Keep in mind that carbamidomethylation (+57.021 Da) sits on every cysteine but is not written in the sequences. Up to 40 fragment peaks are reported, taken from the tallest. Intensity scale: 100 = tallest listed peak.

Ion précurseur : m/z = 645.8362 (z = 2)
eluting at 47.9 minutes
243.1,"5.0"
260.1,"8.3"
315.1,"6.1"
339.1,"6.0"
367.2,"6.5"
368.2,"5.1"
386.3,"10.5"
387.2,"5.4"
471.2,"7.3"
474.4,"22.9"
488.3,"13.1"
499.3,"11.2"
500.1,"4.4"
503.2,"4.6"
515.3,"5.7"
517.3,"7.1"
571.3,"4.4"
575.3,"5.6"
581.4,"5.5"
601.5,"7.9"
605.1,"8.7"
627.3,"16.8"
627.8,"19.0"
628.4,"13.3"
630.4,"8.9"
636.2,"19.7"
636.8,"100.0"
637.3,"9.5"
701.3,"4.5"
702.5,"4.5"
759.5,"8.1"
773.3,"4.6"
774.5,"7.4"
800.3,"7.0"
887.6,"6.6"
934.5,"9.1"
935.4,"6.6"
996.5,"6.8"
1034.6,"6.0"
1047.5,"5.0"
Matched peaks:
y2 +LK	260.1
y4 +TI	474.4
y6 +GV	630.4
y7 +E	759.5
y8 +Q	887.6
y9 +M(ox)	1034.6
b3-H2O	386.3
b4-NH3	515.3
b6-NH3	701.3
b7-NH3	800.3
prec-H2O²⁺	636.8
Candidates, best first:
1. QQM(ox)QEGVTILK	very strong, 99%
Mods: oxidation on M3 | Chemical formula: C54H95N15O19S | Monoisotopic mass: 1289.6649 Da | Precursor error: -5.5 ppm | Cleavages seen: 6 of 10 | Source protein: Calmodulin (AB1Y20_001329, A0AB34KD48) | Residues: 1219-1229 | Species: Prymnesium parvum | Measured neutral mass: 1289.658 Da

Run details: The analysed material came from Prymnesium parvum. Recorded for this sample: strain: 12B1; material: lyophilized cell pellet; extract: tryptic peptides (urea/SDS lysate). The proteins had been digested by trypsin. MS2 spectra: CID, acquired on Orbitrap Fusion. Fragment m/z values are accurate only to about 0.5.